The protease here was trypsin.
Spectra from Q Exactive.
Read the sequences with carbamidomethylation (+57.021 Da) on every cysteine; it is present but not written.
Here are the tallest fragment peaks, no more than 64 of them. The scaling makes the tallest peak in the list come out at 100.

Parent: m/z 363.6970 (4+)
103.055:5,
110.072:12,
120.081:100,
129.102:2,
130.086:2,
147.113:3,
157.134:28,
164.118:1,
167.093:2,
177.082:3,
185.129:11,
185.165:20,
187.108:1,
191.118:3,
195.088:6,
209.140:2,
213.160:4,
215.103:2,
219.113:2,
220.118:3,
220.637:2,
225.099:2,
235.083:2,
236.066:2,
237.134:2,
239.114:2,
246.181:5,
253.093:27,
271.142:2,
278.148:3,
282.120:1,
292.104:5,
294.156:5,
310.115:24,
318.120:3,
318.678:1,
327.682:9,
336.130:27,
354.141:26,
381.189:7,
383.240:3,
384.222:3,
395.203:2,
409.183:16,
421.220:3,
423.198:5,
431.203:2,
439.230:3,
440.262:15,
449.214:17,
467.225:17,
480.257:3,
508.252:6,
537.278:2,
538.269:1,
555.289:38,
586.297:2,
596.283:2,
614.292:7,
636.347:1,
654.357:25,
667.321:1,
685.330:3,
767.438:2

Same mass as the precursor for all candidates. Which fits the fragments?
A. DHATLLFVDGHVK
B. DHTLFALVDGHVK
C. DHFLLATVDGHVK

Choice B, DHTLFALVDGHVK. Ion matches (b and y): 11 for A, 16 for B and 10 for C.

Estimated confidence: secure
Peak annotations: 110.072 = immonium H; 120.081 = immonium F; 129.102 = y1-H2O; 130.086 = y1-NH3; 147.113 = y1; 157.134 = AL-CO internal; 167.093 = GH-CO internal; 185.129 = AL internal; 185.165 = LV-CO internal; 187.108 = VD-CO internal; 191.118 = FA-CO internal; 195.088 = GH internal; 209.140 = HV-CO internal; 213.160 = LV internal; 215.103 = VD internal; 219.113 = FA internal; 220.637 = y4++; 225.099 = a2; 235.083 = b2-H2O; 237.134 = HV internal; 239.114 = HT internal; 246.181 = y2; 253.093 = b2; 278.148 = y5++; 294.156 = GHV internal; 310.115 = DGH internal; 318.678 = y6-H2O++; 327.682 = y6++; 336.130 = b3-H2O; 354.141 = b3; 383.240 = y3; 384.222 = y7++; 409.183 = VDGH internal; 439.230 = a4; 440.262 = y4; 449.214 = b4-H2O; 467.225 = b4; 537.278 = y5-H2O; 555.289 = y5; 586.297 = a5; 596.283 = b5-H2O; 614.292 = b5; 636.347 = y6-H2O; 654.357 = y6; 667.321 = b6-H2O; 685.330 = b6; 767.438 = y7